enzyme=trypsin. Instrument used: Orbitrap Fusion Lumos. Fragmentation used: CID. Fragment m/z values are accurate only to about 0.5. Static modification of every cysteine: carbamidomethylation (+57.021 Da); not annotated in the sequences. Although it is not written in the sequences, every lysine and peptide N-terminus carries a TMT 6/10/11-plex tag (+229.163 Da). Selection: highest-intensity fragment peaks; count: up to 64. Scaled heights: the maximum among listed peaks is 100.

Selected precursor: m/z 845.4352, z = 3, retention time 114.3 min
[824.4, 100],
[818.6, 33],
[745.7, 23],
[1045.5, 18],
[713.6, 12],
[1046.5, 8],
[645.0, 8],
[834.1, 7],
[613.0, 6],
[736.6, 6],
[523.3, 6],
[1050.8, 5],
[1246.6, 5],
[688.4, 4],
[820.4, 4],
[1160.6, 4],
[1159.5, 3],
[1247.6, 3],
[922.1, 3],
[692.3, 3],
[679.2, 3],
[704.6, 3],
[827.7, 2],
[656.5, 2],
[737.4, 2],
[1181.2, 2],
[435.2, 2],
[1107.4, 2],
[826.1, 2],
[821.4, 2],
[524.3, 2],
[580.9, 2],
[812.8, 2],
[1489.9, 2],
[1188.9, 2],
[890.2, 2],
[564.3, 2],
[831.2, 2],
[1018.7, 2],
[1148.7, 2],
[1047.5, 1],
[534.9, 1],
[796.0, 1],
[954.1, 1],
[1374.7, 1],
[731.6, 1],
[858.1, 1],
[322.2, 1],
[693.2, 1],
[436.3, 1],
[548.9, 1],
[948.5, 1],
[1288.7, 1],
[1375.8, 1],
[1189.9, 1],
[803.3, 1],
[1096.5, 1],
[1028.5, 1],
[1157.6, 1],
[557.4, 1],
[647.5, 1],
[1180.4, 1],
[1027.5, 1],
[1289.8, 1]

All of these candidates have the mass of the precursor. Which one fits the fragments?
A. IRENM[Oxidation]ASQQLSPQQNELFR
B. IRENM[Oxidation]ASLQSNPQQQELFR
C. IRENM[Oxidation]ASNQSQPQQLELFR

IRENM[Oxidation]ASLQSNPQQQELFR, labeled B. Tally of matched b and y ions: 11 for A, 28 for B and 15 for C.

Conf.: 99%
Annotated peaks:
435.2: y3
523.3: y8++
645.0: b9++
692.3: y5
693.2: y5 isotope
745.7: b11++
820.4: y6
821.4: y6 isotope
922.1: b14++
1045.5: y8
1046.5: y8 isotope
1159.5: y9
1160.6: b8
1246.6: y10
1247.6: y10 isotope